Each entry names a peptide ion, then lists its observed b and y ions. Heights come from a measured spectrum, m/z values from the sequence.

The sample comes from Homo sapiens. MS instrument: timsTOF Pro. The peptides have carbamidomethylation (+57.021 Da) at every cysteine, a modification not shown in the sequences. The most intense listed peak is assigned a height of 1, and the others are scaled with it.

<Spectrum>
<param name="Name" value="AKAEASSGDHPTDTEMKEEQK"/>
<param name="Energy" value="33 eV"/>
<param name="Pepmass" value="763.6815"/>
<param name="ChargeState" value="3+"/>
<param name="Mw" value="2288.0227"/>
<mz>400.219 471.256 477.717 533.257 558.288 645.320 661.352 668.308 736.838 792.392 794.351 814.846 822.862 878.894 909.894 945.413 954.428 1007.937 1009.934 1045.453 1335.610</mz>
<RelativeIntensity>0.354 0.367 0.347 0.136 0.306 0.224 0.265 0.299 0.428 0.102 0.640 0.428 0.082 0.245 0.326 0.326 0.245 0.197 0.156 1.000 0.068</RelativeIntensity>
<annotation>"b(4)" "b(5)" "b(10) 2+" "y(4)" "b(6)" "b(7)" "y(5)" "y(11) 2+" "y(12) 2+" "y(6)" "y(13) 2+" "b(16) 2+" "y(14) 2+" "b(17) 2+" "y(16) 2+" "y(17) 2+" "b(10)" "b(19) 2+" "y(18) 2+" "y(19) 2+" "y(11)"</annotation>
</Spectrum>

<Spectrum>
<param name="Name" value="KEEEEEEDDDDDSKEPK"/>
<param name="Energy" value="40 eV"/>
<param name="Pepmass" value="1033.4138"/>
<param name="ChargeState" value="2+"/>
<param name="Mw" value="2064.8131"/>
<mz>244.166 588.335 703.362 774.315 818.389 903.358 1018.385 1048.443</mz>
<RelativeIntensity>0.174 0.913 0.319 0.145 0.304 0.812 0.565 1.000</RelativeIntensity>
<annotation>"y(2)" "y(5)" "y(6)" "b(6)" "y(7)" "b(7)" "b(8)" "y(9)"</annotation>
</Spectrum>

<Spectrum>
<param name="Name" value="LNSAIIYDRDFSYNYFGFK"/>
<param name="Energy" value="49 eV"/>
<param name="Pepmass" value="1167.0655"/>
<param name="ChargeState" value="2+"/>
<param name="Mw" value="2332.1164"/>
<mz>315.166 351.203 386.203 498.271 661.334 890.462 938.441 1025.473</mz>
<RelativeIntensity>0.361 0.333 0.639 1.000 0.565 0.241 0.241 0.231</RelativeIntensity>
<annotation>"b(3)" "y(3)" "b(4)" "y(4)" "y(5)" "b(8)" "y(7)" "y(8)"</annotation>
</Spectrum>

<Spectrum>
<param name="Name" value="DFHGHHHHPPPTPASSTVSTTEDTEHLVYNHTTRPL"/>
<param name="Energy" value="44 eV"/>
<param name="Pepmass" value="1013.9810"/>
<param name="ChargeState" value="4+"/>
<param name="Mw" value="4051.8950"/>
<mz>400.162 551.739 587.351 740.389 783.361 838.453 848.426 963.471 1001.516 1005.419 1013.967 1013.995 1107.045</mz>
<RelativeIntensity>0.095 0.400 0.352 0.238 0.619 0.095 0.229 0.248 0.200 0.419 1.000 0.124 0.095</RelativeIntensity>
<annotation>"b(3)" "b(9) 2+" "y(5)" "y(12) 2+" "b(14) 2+" "y(7)" "y(14) 2+" "y(16) 2+" "y(8)" "b(8)" "b(19) 2+" "y(17) 2+" "y(19) 2+"</annotation>
</Spectrum>